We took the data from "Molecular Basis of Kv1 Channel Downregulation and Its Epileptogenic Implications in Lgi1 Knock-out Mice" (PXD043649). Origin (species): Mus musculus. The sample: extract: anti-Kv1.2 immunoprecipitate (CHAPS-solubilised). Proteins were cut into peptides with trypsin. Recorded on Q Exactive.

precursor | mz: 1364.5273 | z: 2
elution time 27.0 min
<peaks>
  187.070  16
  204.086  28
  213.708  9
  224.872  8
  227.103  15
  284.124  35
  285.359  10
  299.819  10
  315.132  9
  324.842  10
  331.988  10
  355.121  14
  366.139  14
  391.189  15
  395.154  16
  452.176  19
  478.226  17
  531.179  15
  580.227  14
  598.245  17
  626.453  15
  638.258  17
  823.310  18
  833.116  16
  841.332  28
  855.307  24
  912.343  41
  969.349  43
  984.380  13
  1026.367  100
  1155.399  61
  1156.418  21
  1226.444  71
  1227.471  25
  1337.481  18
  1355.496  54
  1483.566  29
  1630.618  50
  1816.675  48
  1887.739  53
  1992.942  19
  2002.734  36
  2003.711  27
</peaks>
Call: GPEGEQQDAGEFQEAEGGGGC[Carbamidomethyl]C[Carbamidomethyl]SSER (prob. 99%)
Calculated mass: 2727.0409 Da
Mass error: -0.3 ppm
Share of listed intensity explained: 77%
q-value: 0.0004
Species: Mus musculus
Observed mass: 2727.040 Da
Order not shown by the fragments: G1-E3, G4-Q6, G10-E11, G20-C21, S24-R26
Matched peaks: 391.189 = y3, 478.226 = y4, 638.258 = y5, 855.307 = y7, 912.343 = y8, 969.349 = y9, 1026.367 = y10, 1155.399 = y11, 1226.444 = y12, 1355.496 = y13, 1483.566 = y14, 1630.618 = y15, 1816.675 = y17, 1887.739 = y18, 2002.734 = y19, 284.124 = b3, 598.245 = b6, 841.332 = b8, 1337.481 = y13-H2O, 452.176 = b5-H2O, 580.227 = b6-H2O, 823.310 = b8-H2O, 1227.471 = b12-H2O, 187.070 = internal EG, 227.103 = internal PE, 315.132 = internal GEQ